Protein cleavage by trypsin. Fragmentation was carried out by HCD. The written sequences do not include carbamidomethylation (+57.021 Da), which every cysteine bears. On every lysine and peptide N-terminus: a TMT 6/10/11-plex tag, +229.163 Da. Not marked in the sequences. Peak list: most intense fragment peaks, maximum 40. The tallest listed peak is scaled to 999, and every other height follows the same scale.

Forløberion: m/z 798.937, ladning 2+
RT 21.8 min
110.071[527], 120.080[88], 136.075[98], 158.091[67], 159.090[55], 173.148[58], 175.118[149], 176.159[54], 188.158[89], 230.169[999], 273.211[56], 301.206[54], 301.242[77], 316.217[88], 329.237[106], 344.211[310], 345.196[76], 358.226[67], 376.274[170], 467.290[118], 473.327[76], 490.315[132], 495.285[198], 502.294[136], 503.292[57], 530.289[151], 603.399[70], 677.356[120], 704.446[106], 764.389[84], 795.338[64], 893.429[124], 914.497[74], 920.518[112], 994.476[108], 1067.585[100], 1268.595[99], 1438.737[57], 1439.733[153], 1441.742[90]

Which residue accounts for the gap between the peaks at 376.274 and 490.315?
Peak-to-peak difference 114.041; matches asparagine (N), residue mass 114.043.

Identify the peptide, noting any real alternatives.
NWFSETLNK (99%)

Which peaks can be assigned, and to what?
[(376.274, "y(1)"), (490.315, "y(2)"), (603.399, "y(3)"), (704.446, "y(4)"), (920.518, "y(6)"), (1067.585, "y(7)"), (344.211, "b(1)"), (530.289, "b(2)"), (677.356, "b(3)"), (764.389, "b(4)"), (893.429, "b(5)"), (994.476, "b(6)"), (316.217, "a(1)"), (502.294, "a(2)"), (120.080, "imm. F"), (159.090, "imm. W"), (230.169, "whole tag")]

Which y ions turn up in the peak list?
y1, y2, y3, y4, y6 and y7.

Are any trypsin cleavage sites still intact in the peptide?
There are none.

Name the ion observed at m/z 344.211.
Ion b(1) is the peak at m/z 344.211: the first residue (N), charge 1+.